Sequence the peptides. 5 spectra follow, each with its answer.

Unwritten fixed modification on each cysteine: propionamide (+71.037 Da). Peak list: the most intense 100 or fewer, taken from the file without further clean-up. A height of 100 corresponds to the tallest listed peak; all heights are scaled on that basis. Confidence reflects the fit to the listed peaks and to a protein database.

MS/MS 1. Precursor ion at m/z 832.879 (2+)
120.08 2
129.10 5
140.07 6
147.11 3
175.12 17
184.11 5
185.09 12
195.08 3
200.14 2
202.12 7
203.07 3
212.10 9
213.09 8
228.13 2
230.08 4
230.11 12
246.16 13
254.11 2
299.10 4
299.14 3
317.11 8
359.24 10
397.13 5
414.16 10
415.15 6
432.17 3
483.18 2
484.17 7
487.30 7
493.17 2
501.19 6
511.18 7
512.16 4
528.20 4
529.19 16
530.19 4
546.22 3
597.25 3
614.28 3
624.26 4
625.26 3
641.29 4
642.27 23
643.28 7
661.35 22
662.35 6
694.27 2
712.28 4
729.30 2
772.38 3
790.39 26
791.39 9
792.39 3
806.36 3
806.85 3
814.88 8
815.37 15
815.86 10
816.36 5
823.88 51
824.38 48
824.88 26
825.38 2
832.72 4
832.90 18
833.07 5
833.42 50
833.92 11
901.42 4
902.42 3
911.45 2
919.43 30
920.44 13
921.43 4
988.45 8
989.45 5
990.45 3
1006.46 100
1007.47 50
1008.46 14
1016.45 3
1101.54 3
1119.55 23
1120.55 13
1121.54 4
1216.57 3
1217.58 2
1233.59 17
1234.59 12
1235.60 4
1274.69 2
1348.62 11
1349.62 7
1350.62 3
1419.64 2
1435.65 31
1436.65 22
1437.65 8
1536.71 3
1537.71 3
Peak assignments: 175.12 is y(1)+ +R, 246.16 is y(2)+ +A, 359.24 is y(3)+ +L, 487.30 is y(4)+ +Q, 661.35 is y(5)+ +C, 790.39 is y(6)+ +E, 919.43 is y(7)+ +E, 1006.46 is y(8)+ +S, 1119.55 is y(9)+ +L, 1233.59 is y(10)+ +N, 1348.62 is y(11)+ +D, 1435.65 is y(12)+ +S, 1536.71 is y(13)+ +T, 230.11 is b(2)+ +QT, 432.17 is b(4)+ +SD, 546.22 is b(5)+ +N, 772.38 is y(6)-H2O+, 901.42 is y(7)-H2O+, 988.45 is y(8)-H2O+, 1101.54 is y(9)-H2O+, 1216.57 is y(10)-NH3+, 212.10 is b(2)-H2O+, 213.09 is b(2)-NH3+, 299.14 is b(3)-H2O+, 414.16 is b(4)-H2O+, 415.15 is b(4)-NH3+, 528.20 is b(5)-H2O+, 529.19 is b(5)-NH3+, 641.29 is b(6)-H2O+, 642.27 is b(6)-NH3+, 729.30 is b(7)-NH3+, 202.12 is a(2)+, 823.88 is prec-H2O++, 200.14 is int NL-CO, 203.07 is int SD, 228.13 is int NL, 230.08 is int DN, 299.10 is int SDN-H2O, 317.11 is int SDN, 643.28 is b(6)-NH3+ isotope, 662.35 is y(5)+ isotope, 791.39 is y(6)+ isotope, 792.39 is y(6)+ 2nd isotope, 824.38 is prec-H2O++ isotope, 824.88 is prec-H2O++ 2nd isotope, 825.38 is prec-H2O++ 3rd isotope, 902.42 is y(7)-H2O+ isotope, 920.44 is y(7)+ isotope, 921.43 is y(7)+ 2nd isotope, 989.45 is y(8)-H2O+ isotope, 990.45 is y(8)-H2O+ 2nd isotope, 1007.47 is y(8)+ isotope, 1008.46 is y(8)+ 2nd isotope, 1120.55 is y(9)+ isotope, 1121.54 is y(9)+ 2nd isotope, 1217.58 is y(10)-NH3+ isotope, 1234.59 is y(10)+ isotope, 1235.60 is y(10)+ 2nd isotope, 1349.62 is y(11)+ isotope, 1350.62 is y(11)+ 2nd isotope, 1436.65 is y(12)+ isotope, 1437.65 is y(12)+ 2nd isotope, 1537.71 is y(13)+ isotope
Candidate sequences:
* QTSDNLSEECQLAR | confident, 99%
Protein match: Aftiphilin (AFTPH, Q6ULP2); Taxon: Homo sapiens

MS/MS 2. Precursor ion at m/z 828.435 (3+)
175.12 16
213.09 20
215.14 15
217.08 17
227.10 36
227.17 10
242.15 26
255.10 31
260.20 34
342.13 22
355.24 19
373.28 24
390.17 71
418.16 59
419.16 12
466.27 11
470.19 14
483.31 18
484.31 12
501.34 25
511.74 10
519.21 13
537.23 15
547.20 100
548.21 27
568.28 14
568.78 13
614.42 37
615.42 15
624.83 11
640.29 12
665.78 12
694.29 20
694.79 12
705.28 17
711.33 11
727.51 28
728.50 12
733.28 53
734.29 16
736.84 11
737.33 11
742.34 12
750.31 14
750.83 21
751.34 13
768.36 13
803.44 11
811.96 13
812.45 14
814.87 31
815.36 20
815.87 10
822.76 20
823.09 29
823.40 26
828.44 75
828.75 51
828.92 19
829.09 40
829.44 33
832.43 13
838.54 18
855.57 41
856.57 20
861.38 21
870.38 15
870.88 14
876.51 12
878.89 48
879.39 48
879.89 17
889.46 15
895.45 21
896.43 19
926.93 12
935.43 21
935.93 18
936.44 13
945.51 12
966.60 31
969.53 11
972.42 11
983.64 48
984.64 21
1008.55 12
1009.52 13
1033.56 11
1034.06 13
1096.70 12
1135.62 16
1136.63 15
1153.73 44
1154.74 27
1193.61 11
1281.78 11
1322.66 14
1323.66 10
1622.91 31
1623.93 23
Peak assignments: 175.12 is y(1)+ +R, 711.33 is y(5)+, 895.45 is y(7)+ +AL, 1008.55 is y(8)+ +I, 1193.61 is y(10)+ +NA, 1322.66 is y(11)+ +E, 832.43 is y(14)++ +NNL, 945.51 is y(16)++ +LL, 217.08 is b(2)+ +SE, 823.40 is y(14)-H2O++, 822.76 is prec-NH3+++, 823.09 is prec-NH3+++ isotope, 1323.66 is y(11)+ isotope
Candidate sequences:
* SEYTLLLNNLENAIALDFHHR | fairly confident, 90%
Protein match: Low-density lipoprotein receptor-related protein 4 (LRP4, O75096); Taxon: Homo sapiens

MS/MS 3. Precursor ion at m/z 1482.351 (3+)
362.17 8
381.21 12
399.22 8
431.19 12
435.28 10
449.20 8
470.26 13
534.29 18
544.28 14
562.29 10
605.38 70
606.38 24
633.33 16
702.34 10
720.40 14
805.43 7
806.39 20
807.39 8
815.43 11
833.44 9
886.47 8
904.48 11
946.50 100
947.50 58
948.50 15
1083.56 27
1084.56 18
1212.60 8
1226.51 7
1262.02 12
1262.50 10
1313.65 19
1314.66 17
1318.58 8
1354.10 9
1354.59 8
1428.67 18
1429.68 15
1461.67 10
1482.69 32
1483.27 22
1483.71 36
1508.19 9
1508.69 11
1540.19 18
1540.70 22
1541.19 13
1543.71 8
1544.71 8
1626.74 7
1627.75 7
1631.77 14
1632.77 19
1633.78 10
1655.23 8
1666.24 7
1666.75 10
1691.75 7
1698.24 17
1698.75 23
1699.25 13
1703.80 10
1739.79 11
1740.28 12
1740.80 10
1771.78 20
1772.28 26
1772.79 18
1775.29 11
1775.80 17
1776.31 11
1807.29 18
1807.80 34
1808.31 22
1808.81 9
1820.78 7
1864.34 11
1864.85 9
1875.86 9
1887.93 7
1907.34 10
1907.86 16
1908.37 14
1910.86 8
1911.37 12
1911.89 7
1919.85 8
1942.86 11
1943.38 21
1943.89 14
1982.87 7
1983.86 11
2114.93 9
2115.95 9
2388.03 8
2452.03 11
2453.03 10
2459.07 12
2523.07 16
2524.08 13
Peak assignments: 435.28 is y(3)+ +FIR, 605.38 is y(5)+ +GI, 720.40 is y(6)+ +D, 946.50 is y(8)+ +PE, 1083.56 is y(9)+ +H, 1212.60 is y(10)+ +E, 1313.65 is y(11)+ +T, 1428.67 is y(12)+ +D, 1543.71 is y(13)+ +D, 1982.87 is y(16)+ +YEM(+15.99), 362.17 is b(3)+ +YPT, 449.20 is b(4)+ +S, 562.29 is b(5)+ +I, 633.33 is b(6)+ +A, 833.44 is b(8)+ +SL, 904.48 is b(9)+ +A, 1626.74 is b(16)+, 431.19 is b(4)-H2O+, 544.28 is b(5)-H2O+, 702.34 is b(7)-H2O+, 815.43 is b(8)-H2O+, 886.47 is b(9)-H2O+, 534.29 is a(5)+, 399.22 is int PTSI, 470.26 is int PTSIA, 606.38 is y(5)+ isotope, 947.50 is y(8)+ isotope, 948.50 is y(8)+ 2nd isotope, 1084.56 is y(9)+ isotope, 1314.66 is y(11)+ isotope, 1429.68 is y(12)+ isotope, 1544.71 is y(13)+ isotope, 1627.75 is b(16)+ isotope
Candidate sequences:
* YPTSIASLAFSNDGTTLAIASSYMYEM(+15.99)DDTEHPEDGIFIR | fairly confident, 90%
* YPTSIASLAFSNDGTTLAIASSYM(+15.99)YEMDDTEHPEDGIFIR | doubtful, 10%
Protein match: Mitotic checkpoint protein BUB3 (BUB3, O43684); Taxon: Homo sapiens

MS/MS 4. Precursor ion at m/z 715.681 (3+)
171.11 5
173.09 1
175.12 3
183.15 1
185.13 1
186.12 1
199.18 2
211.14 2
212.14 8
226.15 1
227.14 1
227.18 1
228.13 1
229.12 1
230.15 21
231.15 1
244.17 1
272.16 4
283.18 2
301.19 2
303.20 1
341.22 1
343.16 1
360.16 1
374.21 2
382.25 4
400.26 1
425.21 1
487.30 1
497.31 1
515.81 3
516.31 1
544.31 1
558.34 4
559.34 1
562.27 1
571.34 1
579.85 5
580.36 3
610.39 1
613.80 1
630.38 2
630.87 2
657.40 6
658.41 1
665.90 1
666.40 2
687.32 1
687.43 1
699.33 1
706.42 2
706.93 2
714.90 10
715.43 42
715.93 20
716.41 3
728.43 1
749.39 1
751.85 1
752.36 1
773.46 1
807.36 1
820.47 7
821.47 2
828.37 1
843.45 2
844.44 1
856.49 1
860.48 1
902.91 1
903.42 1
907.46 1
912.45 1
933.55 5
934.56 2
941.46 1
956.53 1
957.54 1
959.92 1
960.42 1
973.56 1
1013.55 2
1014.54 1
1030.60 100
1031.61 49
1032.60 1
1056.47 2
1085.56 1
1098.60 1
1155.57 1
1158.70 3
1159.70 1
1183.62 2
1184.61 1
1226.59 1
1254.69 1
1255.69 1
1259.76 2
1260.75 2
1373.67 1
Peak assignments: 175.12 is y(1)+ +R, 425.21 is y(3)+ +SY, 562.27 is y(4)+ +H, 699.33 is y(5)+ +H, 828.37 is y(6)+ +E, 941.46 is y(7)+ +L, 1056.47 is y(8)+ +D, 1155.57 is y(9)+ +V, 1226.59 is y(10)+ +A, 613.80 is y(10)++, 1373.67 is y(11)+ +F, 687.32 is y(11)++, 751.85 is y(12)++ +E, 902.91 is y(14)++ +CQ, 959.92 is y(15)++ +N, 227.18 is b(2)+ +LL, 341.22 is b(3)+ +N, 807.36 is y(13)-NH3++, 199.18 is a(2)+, 752.36 is y(12)++ isotope, 903.42 is y(14)++ isotope, 960.42 is y(15)++ isotope
Candidate sequences:
* LLNCQEFAVDLEHHSYR | fairly confident, 90%
Protein match: Exosome complex component 10 (EXOSC10, Q01780); Taxon: Homo sapiens

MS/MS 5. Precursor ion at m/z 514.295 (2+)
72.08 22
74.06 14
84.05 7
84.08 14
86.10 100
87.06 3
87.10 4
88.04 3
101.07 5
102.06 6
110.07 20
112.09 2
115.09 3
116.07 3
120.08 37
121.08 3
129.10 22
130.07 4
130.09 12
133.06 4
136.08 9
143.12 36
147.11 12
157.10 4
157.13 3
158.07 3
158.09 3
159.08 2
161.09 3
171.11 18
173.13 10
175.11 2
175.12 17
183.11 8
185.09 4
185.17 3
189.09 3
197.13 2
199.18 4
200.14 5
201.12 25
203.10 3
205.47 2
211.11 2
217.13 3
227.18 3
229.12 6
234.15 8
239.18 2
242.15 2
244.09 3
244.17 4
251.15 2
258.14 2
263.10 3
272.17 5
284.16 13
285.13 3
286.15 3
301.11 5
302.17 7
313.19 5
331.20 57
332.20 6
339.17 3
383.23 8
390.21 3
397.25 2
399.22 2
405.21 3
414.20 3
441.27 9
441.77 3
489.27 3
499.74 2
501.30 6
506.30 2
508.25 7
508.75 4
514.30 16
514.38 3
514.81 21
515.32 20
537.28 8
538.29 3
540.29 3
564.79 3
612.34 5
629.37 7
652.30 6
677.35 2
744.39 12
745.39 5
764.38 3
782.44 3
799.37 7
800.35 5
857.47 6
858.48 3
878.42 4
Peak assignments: 147.11 is y(1)+ +K, 234.15 is y(2)+ +S, 331.20 is y(3)+ +P, 501.30 is y(5)+ +GI, 251.15 is y(5)++, 629.37 is y(6)+ +Q, 744.39 is y(7)+ +D, 857.47 is y(8)+ +L, 171.11 is b(2)+ +GL, 399.22 is b(4)+ +LD, 129.10 is y(1)-H2O+, 130.09 is y(1)-NH3+, 313.19 is y(3)-H2O+, 242.15 is y(5)-H2O++, 612.34 is y(6)-NH3+, 143.12 is a(2)+, 301.11 is int DQG, 414.20 is int LDQG, 84.05 is imm Q-NH3, 84.08 is imm K-NH3, 86.10 is imm L/I, 88.04 is imm D, 101.07 is imm Q, 87.10 is imm L/I isotope, 332.20 is y(3)+ isotope, 745.39 is y(7)+ isotope, 858.48 is y(8)+ isotope
Candidate sequences:
* GLLDQGIPSK | confident, 99%
Protein match: Tyrosine-protein phosphatase non-receptor type 13 (PTPN13, Q12923); Taxon: Homo sapiens

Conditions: Material from Homo sapiens was analysed. The peptides result from digestion with trypsin. The spectra come from Q Exactive HF, and fragmentation was by HCD.